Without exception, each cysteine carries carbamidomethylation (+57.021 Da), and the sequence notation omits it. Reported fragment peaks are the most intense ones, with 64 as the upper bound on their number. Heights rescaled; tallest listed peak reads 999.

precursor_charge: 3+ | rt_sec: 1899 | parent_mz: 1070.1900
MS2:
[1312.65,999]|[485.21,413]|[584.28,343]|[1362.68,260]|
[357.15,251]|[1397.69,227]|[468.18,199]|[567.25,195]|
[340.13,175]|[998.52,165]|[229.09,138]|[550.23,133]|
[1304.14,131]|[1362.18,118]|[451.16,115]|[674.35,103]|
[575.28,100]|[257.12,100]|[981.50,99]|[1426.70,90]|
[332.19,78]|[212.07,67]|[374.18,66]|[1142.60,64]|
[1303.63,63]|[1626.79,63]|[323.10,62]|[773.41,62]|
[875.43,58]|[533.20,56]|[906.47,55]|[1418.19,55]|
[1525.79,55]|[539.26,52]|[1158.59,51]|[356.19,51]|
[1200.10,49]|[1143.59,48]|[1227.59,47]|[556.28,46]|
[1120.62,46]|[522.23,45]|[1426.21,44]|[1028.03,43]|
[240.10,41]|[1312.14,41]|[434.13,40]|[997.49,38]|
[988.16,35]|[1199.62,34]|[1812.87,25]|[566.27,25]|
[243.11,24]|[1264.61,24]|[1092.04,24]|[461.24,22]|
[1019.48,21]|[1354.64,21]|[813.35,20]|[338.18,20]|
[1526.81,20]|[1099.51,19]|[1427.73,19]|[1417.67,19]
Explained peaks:
ion	m/z
y25²⁺	1312.65
b4	485.21
b5	584.28
y26²⁺+i	1362.68
b3	357.15
y14	1397.69
b4-NH3	468.18
b5-NH3	567.25
b3-NH3	340.13
y10	998.52
b2	229.09
y25-NH3²⁺	1304.14
y26²⁺	1362.18
y7	674.35
y6	575.28
internal QQ	257.12
y10-NH3	981.50
y27²⁺+i	1426.70
y4	332.19
b2-NH3	212.07
y25-H2O²⁺	1303.63
y8	773.41
y18²⁺	906.47
y15	1525.79
internal QQV	356.19
a5	556.28
y27²⁺	1426.21
b5-H2O	566.27
internal NQ	243.11
y21²⁺	1092.04
y5	461.24
Candidate: NNQQVPENTEELGQTKPTSNPQVVNEGGAK picked at isotope +1
Certainty: very likely, 90%
Modifications: none; Elemental formula: C132H215N41O52; Monoisotopic mass: 3206.5440 Da; Explained intensity: 76%; Backbone bonds with an ion: 14 of 29; Precursor neutral mass: 3207.548 Da (M+1 peak)

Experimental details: This one is from Homo sapiens. Protease: trypsin. Fragmentation | HCD.